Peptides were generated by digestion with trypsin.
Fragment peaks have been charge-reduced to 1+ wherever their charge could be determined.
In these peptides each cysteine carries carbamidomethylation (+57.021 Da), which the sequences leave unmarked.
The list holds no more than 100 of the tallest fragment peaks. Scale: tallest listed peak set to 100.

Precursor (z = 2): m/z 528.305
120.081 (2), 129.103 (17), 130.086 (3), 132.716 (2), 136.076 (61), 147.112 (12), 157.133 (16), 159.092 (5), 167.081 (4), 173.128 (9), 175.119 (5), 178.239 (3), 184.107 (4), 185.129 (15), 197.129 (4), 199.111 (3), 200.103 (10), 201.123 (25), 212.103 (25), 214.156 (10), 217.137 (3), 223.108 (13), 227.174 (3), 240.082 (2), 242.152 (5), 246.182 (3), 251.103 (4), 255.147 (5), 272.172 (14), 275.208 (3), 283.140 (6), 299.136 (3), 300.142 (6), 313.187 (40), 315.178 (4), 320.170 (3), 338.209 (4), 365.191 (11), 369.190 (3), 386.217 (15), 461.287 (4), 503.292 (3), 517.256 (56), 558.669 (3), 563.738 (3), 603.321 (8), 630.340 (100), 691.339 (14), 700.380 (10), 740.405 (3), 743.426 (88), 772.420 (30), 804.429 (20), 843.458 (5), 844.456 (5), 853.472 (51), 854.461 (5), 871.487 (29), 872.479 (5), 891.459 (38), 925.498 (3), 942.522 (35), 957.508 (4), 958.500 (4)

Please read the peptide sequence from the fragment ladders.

Precursor record: m/z 528.305 | charge 2+ | neutral mass 1054.595 Da.

y ladder from the C-terminus, baseline water + proton = 19.018:
y1 175.119: +156.101 = R
y2 272.172: +97.053 = P
y3 386.217: +114.045 = N
y4 517.256: +131.039 = M
y5 630.340: +113.084 = L/I
y6 743.426: +113.086 = L/I
y7 871.487: +128.061 = Q
y8 942.522: +71.035 = A
The gap from the last y ion to the whole peptide (MH+) is 113.08, which corresponds to L/I

The b ions, taken from the N-terminus, build up from a proton (1.007):
b2 185.129: +184.122 = tentatively A + L/I, order unknown
b3 313.187: +128.058 = Q

The peptide in the match is IAQIIMNPR, at 1054.596 Da by calculation. The steps do not tell L from I, so the letters chosen there are not shown by the ladders.

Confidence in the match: very high, 99%
Fragment ions:
157.133  a2
175.119  y1
184.107  internal NP-28
185.129  b2
200.103  internal AQ
212.103  internal NP
214.156  internal QI-28
227.174  internal II
242.152  internal QI
255.147  y2-17
272.172  y2
313.187  b3
369.190  y3-17
386.217  y3
517.256  y4
630.340  y5
743.426  y6
854.461  y7-17
871.487  y7
925.498  y8-17
942.522  y8